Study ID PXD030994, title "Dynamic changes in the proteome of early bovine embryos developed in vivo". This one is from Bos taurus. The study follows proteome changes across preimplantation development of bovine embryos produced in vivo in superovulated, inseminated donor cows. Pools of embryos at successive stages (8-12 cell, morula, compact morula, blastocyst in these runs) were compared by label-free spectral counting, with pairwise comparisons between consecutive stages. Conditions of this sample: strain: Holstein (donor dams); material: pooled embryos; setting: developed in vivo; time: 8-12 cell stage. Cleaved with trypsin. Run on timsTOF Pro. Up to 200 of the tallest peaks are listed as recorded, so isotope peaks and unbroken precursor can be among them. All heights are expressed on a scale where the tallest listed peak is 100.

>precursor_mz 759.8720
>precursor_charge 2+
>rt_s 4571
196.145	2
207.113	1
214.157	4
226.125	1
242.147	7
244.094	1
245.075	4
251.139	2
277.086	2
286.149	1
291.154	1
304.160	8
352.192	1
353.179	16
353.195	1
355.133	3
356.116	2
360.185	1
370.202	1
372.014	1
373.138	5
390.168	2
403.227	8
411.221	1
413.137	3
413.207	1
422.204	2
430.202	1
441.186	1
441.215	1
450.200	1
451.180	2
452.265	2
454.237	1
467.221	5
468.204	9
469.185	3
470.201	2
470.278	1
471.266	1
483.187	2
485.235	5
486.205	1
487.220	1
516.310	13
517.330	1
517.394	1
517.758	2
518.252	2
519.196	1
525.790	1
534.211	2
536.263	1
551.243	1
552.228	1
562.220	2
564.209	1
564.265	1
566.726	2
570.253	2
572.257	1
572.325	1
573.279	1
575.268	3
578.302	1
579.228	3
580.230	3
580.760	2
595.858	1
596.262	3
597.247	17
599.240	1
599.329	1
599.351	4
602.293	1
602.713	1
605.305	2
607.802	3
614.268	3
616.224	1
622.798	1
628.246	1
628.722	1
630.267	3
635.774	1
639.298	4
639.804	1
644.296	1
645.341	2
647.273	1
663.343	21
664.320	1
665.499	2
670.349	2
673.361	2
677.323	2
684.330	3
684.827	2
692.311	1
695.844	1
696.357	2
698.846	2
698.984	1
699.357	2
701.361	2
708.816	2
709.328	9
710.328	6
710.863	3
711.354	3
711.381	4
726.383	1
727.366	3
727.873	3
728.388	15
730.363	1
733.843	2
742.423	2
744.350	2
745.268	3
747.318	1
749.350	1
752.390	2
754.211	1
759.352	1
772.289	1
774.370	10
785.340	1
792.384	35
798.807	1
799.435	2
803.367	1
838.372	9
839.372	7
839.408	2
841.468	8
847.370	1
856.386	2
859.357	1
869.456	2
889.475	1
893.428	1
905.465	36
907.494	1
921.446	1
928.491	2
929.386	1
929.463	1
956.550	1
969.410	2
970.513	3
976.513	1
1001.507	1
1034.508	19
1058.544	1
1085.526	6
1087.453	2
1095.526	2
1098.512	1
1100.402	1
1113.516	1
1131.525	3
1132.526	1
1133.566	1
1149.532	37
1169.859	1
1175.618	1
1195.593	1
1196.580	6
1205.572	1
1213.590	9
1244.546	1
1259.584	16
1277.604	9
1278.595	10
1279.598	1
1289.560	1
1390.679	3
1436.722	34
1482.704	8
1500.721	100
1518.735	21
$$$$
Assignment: QLQDELEM(+15.99)LVER
Match probability: 99%
Modifications: oxidation on M8 | Molecular formula: C63H107N17O24S | Precursor error: -6.7 ppm | From protein: 26S proteasome non-ATPase regulatory subunit 2 (PSMD2, P56701) | Position in protein: 51-62 | Protein's organism: Bos taurus | Precursor neutral mass: 1517.729 Da | Residues the ladder does not order: E11-R12
Matched peaks: 214.157 (a(2)); 242.147 (b(2)); 245.075 (DE internal); 286.149 (y(2)-18); 304.160 (y(2)); 352.192 (b(3)-18); 353.179 (b(3)-17); 370.202 (b(3)); 390.168 (LEM(+15.99) internal); 403.227 (y(3)); 467.221 (b(4)-18); 468.204 (b(4)-17); 485.235 (b(4)); 516.310 (y(4)); 517.758 (y(8)^2); 575.268 (y(9)^2); 596.262 (b(5)-18); 597.247 (b(5)-17); 614.268 (b(5)); 639.298 (y(10)^2); 639.804 (y(10)^2+i); 645.341 (y(5)-18); 663.343 (y(5)); 695.844 (y(11)^2); 699.357 (a(6)); 727.366 (b(6)); 727.873 (precursor-64^2); 728.388 (y(6)-64); 774.370 (y(6)-18); 792.384 (y(6)); 841.468 (y(7)-64); 856.386 (b(7)); 905.465 (y(7)); 970.513 (y(8)-64); 1034.508 (y(8)); 1098.512 (b(9)-18); 1131.525 (y(9)-18); 1132.526 (y(9)-18+i); 1149.532 (y(9)); 1213.590 (y(10)-64); 1259.584 (y(10)-18); 1277.604 (y(10)); 1390.679 (y(11)); 1518.735 (precursor)